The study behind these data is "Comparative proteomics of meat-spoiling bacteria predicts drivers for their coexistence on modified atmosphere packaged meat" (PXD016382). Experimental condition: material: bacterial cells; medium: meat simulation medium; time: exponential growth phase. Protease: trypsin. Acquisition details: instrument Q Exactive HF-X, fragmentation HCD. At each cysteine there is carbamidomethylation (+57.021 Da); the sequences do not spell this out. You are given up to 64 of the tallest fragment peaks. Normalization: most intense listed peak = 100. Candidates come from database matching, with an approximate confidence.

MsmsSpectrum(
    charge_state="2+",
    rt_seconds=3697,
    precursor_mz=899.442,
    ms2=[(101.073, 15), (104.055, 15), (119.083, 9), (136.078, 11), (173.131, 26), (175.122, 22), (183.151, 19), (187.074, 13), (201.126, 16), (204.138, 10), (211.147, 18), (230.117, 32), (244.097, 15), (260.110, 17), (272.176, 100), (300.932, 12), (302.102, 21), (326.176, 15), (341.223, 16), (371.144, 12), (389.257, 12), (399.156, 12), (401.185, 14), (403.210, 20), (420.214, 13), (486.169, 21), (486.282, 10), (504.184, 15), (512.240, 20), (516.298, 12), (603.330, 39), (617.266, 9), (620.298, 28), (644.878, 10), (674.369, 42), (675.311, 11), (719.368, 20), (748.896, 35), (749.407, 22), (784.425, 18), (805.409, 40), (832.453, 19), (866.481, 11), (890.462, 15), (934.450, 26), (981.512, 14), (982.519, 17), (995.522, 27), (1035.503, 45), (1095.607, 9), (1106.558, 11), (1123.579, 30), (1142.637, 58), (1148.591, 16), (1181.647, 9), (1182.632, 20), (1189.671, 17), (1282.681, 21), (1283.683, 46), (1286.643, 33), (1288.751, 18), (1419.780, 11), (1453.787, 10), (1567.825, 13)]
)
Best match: N[+0.9840]ADPLYQYLVAETDGK, confident
Explained intensity: 26%; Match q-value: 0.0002
Explained peaks: 204.138 = y2 | 420.214 = y4 | 620.298 = y6 | 719.368 = y7 | 832.453 = y8 | 995.522 = y9 | 1123.579 = y10 | 1286.643 = y11 | 748.896 = y13^2 | 187.074 = b2 | 302.102 = b3 | 399.156 = b4 | 512.240 = b5 | 675.311 = b6 | 1106.558 = y10-NH3 | 326.176 = internal-DPL | 101.073 = Imm-Q | 136.078 = Imm-Y